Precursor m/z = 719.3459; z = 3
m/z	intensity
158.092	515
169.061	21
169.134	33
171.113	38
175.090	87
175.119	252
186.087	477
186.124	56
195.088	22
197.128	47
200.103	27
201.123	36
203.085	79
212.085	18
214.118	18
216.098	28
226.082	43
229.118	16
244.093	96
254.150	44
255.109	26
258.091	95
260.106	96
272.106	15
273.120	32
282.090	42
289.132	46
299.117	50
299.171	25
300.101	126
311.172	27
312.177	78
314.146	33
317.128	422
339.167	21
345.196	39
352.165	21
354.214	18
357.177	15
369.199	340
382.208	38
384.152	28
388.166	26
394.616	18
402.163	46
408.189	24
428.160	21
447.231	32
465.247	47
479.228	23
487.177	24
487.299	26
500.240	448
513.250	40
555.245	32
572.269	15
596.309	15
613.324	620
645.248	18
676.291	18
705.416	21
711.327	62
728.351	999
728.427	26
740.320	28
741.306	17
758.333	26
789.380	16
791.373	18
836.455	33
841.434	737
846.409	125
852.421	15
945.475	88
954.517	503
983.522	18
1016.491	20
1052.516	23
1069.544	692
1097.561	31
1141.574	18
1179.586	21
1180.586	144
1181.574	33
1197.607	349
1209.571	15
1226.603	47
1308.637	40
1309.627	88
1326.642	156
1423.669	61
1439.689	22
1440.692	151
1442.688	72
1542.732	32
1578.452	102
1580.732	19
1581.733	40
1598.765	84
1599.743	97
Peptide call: NAMAGLGTNEQDLIDIMGHR
How sure: 99%
Modified residues: none; Calculated mass: 2155.0150 Da; Precursor mass error: +0.4 ppm; Bonds covered: 16 of 19; Taxon: Schistosoma mansoni; Neutral mass: 2155.016 Da
Fragment ions: 175.12 y1+ | 312.18 y2+ | 369.20 y3+ | 500.24 y4+ | 613.32 y5+ | 728.35 y6+ | 841.43 y7+ | 954.52 y8+ | 1069.54 y9+ | 1197.61 y10+ | 1326.64 y11+ | 1440.69 y12+ | 1598.77 y14+ | 186.09 b2+ | 317.13 b3+ | 388.17 b4+ | 711.33 y6-NH3+ | 1052.52 y9-NH3+ | 1179.59 y10-H2O+ | 1180.59 y10-NH3+ | 1308.64 y11-H2O+ | 1309.63 y11-NH3+ | 1423.67 y12-NH3+ | 1581.73 y14-NH3+ | 791.37 y14-NH3++ | 169.06 b2-NH3+ | 299.12 b3-H2O+ | 300.10 b3-NH3+ | 428.16 b5-NH3+ | 158.09 a2+ | 289.13 a3+ | 171.11 internal-GL | 175.09 internal-AM-CO | 195.09 internal-GH | 201.12 internal-DL-CO | 203.09 internal-AM | 216.10 internal-TN | 226.08 internal-NE-H2O | 229.12 internal-DL | 244.09 internal-NE | 255.11 internal-GTN-H2O | 260.11 internal-MAG | 273.12 internal-GTN | 299.17 internal-AGLG | 357.18 internal-QDL | 402.16 internal-GTNE | 487.18 internal-NEQD

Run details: The sample was obtained from Schistosoma mansoni. Recorded for this sample: material: esophageal fragment; time: adult, 45 days after mouse infection. The enzyme used for digestion was trypsin.